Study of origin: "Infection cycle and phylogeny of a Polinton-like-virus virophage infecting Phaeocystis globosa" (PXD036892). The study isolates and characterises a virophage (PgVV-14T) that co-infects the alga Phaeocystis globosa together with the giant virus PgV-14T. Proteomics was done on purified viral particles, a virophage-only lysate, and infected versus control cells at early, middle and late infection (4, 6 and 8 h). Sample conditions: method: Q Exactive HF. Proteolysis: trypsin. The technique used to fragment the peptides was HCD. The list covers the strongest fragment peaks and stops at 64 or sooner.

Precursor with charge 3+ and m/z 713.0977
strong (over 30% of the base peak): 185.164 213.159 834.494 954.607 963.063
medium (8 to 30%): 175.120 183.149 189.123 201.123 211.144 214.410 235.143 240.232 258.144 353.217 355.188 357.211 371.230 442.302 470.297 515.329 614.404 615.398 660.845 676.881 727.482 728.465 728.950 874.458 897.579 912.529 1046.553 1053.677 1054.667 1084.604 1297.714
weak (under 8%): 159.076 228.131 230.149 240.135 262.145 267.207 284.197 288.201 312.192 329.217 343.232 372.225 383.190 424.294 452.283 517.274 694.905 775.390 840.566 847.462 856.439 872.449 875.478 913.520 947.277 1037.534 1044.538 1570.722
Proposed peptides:
1. IVTGVPDAVPIVGGLIVQVLR, carrying a sodium ion in place of a proton (+21.982 Da) at an undetermined site, 0.90
Source protein: Cytochrome b6 (petB, G9FI88); Location: 150-170
Ions assigned: 159.076 [int(TG)], 175.120 [y1], 183.149 [int(PI-CO)], 185.164 [a2], 201.123 [int(VT)], 211.144 [int(PI)], 213.159 [b2], 240.135 [int(VTG-H2O)], 258.144 [int(VTG)], 284.197 [int(GLI)], 288.201 [y2], 343.232 [a4], 353.217 [b4-H2O], 357.211 [int(VTGV)], 371.230 [b4], 442.302 [a5], 452.283 [b5-H2O], 470.297 [b5], 515.329 [y4], 614.404 [y5], 727.482 [y6], 775.390 [b8], 834.494 [y16²⁺], 840.566 [y7], 874.458 [b9], 897.579 [y8], 912.529 [y18²⁺], 954.607 [y9], 963.063 [y19²⁺], 1053.677 [y10], 1084.604 [b11], 1297.714 [b14]